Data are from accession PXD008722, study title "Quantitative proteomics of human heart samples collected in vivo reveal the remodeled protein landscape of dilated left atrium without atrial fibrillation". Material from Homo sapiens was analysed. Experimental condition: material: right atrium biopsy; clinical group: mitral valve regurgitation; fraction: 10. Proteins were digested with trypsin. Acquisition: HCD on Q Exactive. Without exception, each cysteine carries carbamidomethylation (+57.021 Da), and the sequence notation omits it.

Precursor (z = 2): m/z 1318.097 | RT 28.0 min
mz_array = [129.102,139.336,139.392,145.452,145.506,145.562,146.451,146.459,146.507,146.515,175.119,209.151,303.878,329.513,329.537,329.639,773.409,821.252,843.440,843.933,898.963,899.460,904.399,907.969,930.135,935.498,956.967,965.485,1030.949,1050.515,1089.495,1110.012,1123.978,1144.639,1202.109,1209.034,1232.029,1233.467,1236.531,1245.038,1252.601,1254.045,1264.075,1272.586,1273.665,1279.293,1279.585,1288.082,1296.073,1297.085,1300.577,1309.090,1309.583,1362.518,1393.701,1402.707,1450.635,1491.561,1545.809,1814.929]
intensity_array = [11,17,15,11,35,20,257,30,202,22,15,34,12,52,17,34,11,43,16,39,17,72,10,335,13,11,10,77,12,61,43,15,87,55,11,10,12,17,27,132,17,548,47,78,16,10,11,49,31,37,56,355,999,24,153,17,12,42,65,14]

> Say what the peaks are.
1144.639 y10; 1273.665 y11 +E; 1402.707 y12 +E; 843.933 y14^2 +QR; 1814.929 y15 +Q; 907.969 y15^2; 965.485 y16^2 +D; 1110.012 y18^2 +CE; 821.252 b6; 1233.467 b9 +QQR; 1362.518 b10 +E; 1491.561 b11 +E; 1030.949 b16^2; 1123.978 b18^2 +GE; 1245.038 b20^2 +LE; 129.102 y1-H2O; 898.963 y15-H2O^2; 899.460 y15-NH3^2; 956.967 y16-NH3^2; 1236.531 b20-NH3^2; 1309.090 p-H2O^2; 1309.583 p-NH3^2

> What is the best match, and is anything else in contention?
CQQCEDQQREEATRLQGELEK (0.99)